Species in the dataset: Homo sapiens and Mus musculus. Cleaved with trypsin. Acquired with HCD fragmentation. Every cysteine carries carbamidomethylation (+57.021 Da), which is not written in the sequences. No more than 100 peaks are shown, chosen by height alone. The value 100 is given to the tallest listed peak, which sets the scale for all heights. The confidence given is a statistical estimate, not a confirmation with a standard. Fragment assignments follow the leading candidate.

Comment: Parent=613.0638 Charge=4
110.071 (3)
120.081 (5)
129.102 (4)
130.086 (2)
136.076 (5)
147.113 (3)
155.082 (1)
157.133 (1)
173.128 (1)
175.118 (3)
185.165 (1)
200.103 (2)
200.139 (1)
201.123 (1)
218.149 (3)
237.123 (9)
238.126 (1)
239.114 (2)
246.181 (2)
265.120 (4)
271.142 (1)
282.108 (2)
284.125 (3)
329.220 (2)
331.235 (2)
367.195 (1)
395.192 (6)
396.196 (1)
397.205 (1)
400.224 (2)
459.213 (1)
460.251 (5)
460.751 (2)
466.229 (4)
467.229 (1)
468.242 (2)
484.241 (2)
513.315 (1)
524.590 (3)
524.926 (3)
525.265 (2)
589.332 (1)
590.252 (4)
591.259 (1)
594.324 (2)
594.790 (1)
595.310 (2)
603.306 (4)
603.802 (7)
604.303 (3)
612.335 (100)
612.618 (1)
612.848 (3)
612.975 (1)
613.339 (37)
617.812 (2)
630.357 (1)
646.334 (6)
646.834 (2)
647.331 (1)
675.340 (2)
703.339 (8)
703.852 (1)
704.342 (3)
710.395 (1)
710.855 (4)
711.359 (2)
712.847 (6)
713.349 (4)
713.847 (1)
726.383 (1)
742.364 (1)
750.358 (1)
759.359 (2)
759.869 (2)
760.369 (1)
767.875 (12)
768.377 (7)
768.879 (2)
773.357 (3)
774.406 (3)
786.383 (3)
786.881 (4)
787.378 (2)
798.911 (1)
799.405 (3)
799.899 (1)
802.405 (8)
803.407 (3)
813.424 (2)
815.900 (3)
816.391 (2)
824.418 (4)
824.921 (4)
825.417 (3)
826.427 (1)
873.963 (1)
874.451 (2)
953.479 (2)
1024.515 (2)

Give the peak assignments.
y1 175.118; y8²⁺ 460.251; y12²⁺ 646.334; y13²⁺ 710.855; y14²⁺ 767.875; y15²⁺ 824.418; y16²⁺ 873.963; y19²⁺ 1024.515; b4 459.213; b5 590.252; b6 703.339; b7 802.405; y14-NH3²⁺ 759.359; y15-NH3²⁺ 815.900; a6 675.340; a7 774.406; y8²⁺+i 460.751; b5+i 591.259; y12²⁺+i 646.834; y12²⁺+2i 647.331; b6+i 704.342; y13²⁺+i 711.359; y14²⁺+i 768.377; y14²⁺+2i 768.879; b7+i 803.407; y15²⁺+i 824.921; y15²⁺+2i 825.417

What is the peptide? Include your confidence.
RNMGMIVINEGSLDGTRETLSR
Estimated probability: 99%

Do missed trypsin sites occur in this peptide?
Total missed: 2 (after R1 and R17).

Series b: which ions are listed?
b4, b5, b6 and b7.